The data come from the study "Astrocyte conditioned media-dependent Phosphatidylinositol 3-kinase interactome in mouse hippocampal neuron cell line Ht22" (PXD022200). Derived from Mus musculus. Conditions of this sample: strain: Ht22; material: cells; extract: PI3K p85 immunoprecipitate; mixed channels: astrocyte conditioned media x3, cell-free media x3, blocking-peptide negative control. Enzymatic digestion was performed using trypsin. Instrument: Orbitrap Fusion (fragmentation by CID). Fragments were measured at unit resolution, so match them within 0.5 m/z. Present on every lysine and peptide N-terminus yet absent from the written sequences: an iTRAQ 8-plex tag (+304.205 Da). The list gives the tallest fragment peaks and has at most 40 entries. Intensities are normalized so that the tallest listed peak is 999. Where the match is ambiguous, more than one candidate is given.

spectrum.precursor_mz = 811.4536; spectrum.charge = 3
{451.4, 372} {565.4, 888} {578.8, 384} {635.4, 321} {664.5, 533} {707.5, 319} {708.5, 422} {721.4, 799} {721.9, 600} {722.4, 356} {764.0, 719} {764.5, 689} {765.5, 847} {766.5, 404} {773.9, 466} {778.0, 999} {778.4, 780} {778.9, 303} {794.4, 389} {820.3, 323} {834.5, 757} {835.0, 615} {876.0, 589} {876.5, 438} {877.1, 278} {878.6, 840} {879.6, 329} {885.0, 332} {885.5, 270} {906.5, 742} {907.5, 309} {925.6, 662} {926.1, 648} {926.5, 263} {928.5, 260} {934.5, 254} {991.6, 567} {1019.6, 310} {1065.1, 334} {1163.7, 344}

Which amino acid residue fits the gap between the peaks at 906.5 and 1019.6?
The gap equals 113.1 and corresponds to leucine or isoleucine (L/I), which has a residue mass of 113.1.

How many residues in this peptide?
Residues: 16.

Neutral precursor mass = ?
First m/z − 1.00728, then × 3: 2431.339 Da.

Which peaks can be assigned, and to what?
{"778.0": "b11²⁺", "565.4": "y2", "765.5": "y4", "878.6": "y5", "721.4": "b10²⁺", "834.5": "b12²⁺", "906.5": "b5", "764.0": "y11²⁺", "991.6": "b15²⁺ or y6", "664.5": "y3", "766.5": "y4 M+1", "578.8": "b7²⁺", "451.4": "y1", "1163.7": "y8", "885.0": "b13²⁺", "879.6": "y5 M+1", "635.4": "b8²⁺", "707.5": "y10²⁺", "1019.6": "b6", "907.5": "b5 M+1", "934.5": "b14²⁺"}

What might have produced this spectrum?
EEDIDLHLGDILTVNK 0.99

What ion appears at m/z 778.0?
That's b11²⁺ at m/z 778.0, in other words the first 11 residues (EEDIDLHLGDI), charge 2+.

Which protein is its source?
Phosphatidylinositol 3-kinase regulatory subunit alpha (Pik3r1, P26450), residues 19 to 34.